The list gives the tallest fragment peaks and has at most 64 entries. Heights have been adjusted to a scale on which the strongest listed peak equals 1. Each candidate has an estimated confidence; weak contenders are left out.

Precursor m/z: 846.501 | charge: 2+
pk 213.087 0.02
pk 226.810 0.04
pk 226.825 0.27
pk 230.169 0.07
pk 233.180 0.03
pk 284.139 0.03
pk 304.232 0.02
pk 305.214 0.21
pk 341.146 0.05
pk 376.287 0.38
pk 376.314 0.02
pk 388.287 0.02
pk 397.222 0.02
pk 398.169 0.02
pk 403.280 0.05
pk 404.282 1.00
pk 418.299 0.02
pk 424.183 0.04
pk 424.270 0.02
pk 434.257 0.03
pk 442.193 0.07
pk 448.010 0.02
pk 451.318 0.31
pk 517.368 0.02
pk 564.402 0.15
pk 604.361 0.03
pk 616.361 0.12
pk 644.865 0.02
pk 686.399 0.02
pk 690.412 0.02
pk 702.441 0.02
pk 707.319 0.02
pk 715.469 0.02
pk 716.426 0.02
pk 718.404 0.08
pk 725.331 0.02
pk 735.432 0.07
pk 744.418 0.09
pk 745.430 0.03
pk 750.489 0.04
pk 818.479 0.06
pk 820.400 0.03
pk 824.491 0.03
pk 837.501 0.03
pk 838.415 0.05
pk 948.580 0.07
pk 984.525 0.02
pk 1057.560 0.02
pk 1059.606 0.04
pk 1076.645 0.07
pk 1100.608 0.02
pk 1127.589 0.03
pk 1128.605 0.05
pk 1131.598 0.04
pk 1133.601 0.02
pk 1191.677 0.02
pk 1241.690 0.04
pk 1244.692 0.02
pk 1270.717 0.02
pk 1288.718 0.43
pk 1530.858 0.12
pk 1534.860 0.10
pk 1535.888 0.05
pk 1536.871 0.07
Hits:
#1 [+304.2071]-VPDQTPWLK[+304.2071] - 99%
Modifications: a TMTpro tag on the N-terminus and a TMTpro tag on K9
Formula: C67[13C]14H128N14[15N]4O20
Calculated mass: 1690.9903 Da
Backbone bonds with an ion: 8 of 8
Protein match: Putative formiminoglutamase (Bd1603, Q6MMM4)
Position in protein: 34-42
Precursor neutral mass: 1690.987 Da
Order not shown by the fragments: none
Peaks accounted for:
pk 213.087 0.02 = PD internal
pk 226.810 0.04 = unassigned
pk 226.825 0.27 = unassigned
pk 230.169 0.07 = unassigned
pk 233.180 0.03 = unassigned
pk 284.139 0.03 = PW internal
pk 304.232 0.02 = unassigned
pk 305.214 0.21 = intact tag
pk 341.146 0.05 = PDQ internal
pk 376.287 0.38 = a1
pk 376.314 0.02 = unassigned
pk 388.287 0.02 = unassigned
pk 397.222 0.02 = PWL internal
pk 398.169 0.02 = unassigned
pk 403.280 0.05 = unassigned
pk 404.282 1.00 = b1
pk 418.299 0.02 = unassigned
pk 424.183 0.04 = unassigned
pk 424.270 0.02 = y4²⁺
pk 434.257 0.03 = unassigned
pk 442.193 0.07 = PDQT internal
pk 448.010 0.02 = unassigned
pk 451.318 0.31 = y1
pk 517.368 0.02 = unassigned
pk 564.402 0.15 = y2
pk 604.361 0.03 = unassigned
pk 616.361 0.12 = b3
pk 644.865 0.02 = y8²⁺
pk 686.399 0.02 = unassigned
pk 690.412 0.02 = unassigned
pk 702.441 0.02 = unassigned
pk 707.319 0.02 = unassigned
pk 715.469 0.02 = unassigned
pk 716.426 0.02 = a4
pk 718.404 0.08 = unassigned
pk 725.331 0.02 = unassigned
pk 735.432 0.07 = unassigned
pk 744.418 0.09 = b4
pk 745.430 0.03 = unassigned
pk 750.489 0.04 = y3
pk 818.479 0.06 = unassigned
pk 820.400 0.03 = unassigned
pk 824.491 0.03 = unassigned
pk 837.501 0.03 = parent-H2O²⁺
pk 838.415 0.05 = unassigned
pk 948.580 0.07 = y5
pk 984.525 0.02 = unassigned
pk 1057.560 0.02 = unassigned
pk 1059.606 0.04 = y6-NH3
pk 1076.645 0.07 = y6
pk 1100.608 0.02 = a7
pk 1127.589 0.03 = unassigned
pk 1128.605 0.05 = b7
pk 1131.598 0.04 = unassigned
pk 1133.601 0.02 = unassigned
pk 1191.677 0.02 = y7
pk 1241.690 0.04 = b8
pk 1244.692 0.02 = unassigned
pk 1270.717 0.02 = y8-H2O
pk 1288.718 0.43 = y8
pk 1530.858 0.12 = unassigned
pk 1534.860 0.10 = unassigned
pk 1535.888 0.05 = unassigned
pk 1536.871 0.07 = unassigned

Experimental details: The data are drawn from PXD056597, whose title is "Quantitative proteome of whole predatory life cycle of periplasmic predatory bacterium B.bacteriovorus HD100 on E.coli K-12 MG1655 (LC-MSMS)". Sample species: Bdellovibrio bacteriovorus HD100. Sample details: strain: HD100 and K-12 MG1655; material: cell pellet; genotype: wild type; medium: Ca/HEPES buffer. Proteolytic enzyme: trypsin. MS used: Orbitrap Fusion Lumos.